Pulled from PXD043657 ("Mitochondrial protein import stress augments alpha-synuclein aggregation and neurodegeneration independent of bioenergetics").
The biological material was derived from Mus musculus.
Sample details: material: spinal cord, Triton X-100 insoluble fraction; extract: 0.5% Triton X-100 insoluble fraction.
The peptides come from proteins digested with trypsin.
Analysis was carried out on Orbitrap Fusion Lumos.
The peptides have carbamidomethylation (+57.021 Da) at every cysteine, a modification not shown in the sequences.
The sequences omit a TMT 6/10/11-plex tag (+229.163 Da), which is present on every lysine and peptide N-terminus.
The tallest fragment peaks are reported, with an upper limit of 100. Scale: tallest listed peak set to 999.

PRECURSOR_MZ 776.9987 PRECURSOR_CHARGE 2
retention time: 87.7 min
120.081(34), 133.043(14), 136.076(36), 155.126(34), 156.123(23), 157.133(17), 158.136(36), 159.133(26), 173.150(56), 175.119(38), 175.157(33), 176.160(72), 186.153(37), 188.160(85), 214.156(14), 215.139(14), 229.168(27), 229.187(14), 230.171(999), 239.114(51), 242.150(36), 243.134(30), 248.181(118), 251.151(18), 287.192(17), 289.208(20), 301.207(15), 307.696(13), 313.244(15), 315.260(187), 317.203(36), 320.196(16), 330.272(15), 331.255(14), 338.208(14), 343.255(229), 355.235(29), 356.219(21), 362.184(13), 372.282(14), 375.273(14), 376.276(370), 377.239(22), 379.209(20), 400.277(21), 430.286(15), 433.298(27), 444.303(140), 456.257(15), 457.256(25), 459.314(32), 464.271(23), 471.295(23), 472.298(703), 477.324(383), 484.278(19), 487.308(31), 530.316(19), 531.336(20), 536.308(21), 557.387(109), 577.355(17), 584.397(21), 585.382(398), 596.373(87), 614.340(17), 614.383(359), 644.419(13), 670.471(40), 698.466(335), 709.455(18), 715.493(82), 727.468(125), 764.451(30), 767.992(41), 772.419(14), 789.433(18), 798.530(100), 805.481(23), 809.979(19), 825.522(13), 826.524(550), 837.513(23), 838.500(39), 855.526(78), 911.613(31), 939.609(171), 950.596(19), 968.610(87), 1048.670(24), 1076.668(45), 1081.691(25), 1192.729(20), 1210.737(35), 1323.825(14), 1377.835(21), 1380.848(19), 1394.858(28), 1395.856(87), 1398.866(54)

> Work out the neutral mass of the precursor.
Multiplying (m/z − 1.00728) by 2 gives a neutral mass of 1551.983 Da.

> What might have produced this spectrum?
LEILQIHTK
Assignment confidence: 0.99

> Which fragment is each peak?
y1 = 376.276 | y2 = 477.324 | y3 = 614.383 | y4 = 727.468 | y5 = 855.526 | y6 = 968.610 | y7 = 1081.691 | y8 = 1210.737 | b1 = 343.255 | b2 = 472.298 | b3 = 585.382 | b4 = 698.466 | b5 = 826.524 | b6 = 939.609 | b7 = 1076.668 | y2-H2O = 459.314 | y3-H2O = 596.373 | y4-H2O = 709.455 | y4-H2O^2 = 355.235 | y5-H2O = 837.513 | y5-NH3 = 838.500 | y6-H2O = 950.596 | y8-H2O = 1192.729 | a1 = 315.260 | a2 = 444.303 | a3 = 557.387 | a4 = 670.471 | a5 = 798.530 | a6 = 911.613 | a7 = 1048.670 | precursor-H2O^2 = 767.992 | internal LQ-CO = 214.156 | internal EI-CO = 215.139 | internal HT = 239.114 | internal LQ = 242.150 | internal EI = 243.134 | internal IH = 251.151 | internal EIL-H2O = 338.208 | internal EIL = 356.219 | internal QIH = 379.209 | internal EILQ = 484.278 | tag ion = 230.171

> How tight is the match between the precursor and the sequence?
+4.8 ppm, based on a calculated m/z of 776.9950.

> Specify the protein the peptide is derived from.
Transitional endoplasmic reticulum ATPase (Vcp, Q01853), residues 378 to 386.

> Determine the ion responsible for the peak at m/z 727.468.
Assignment for m/z 727.468: y4, i.e. the last 4 residues (IHTK), charge 1+.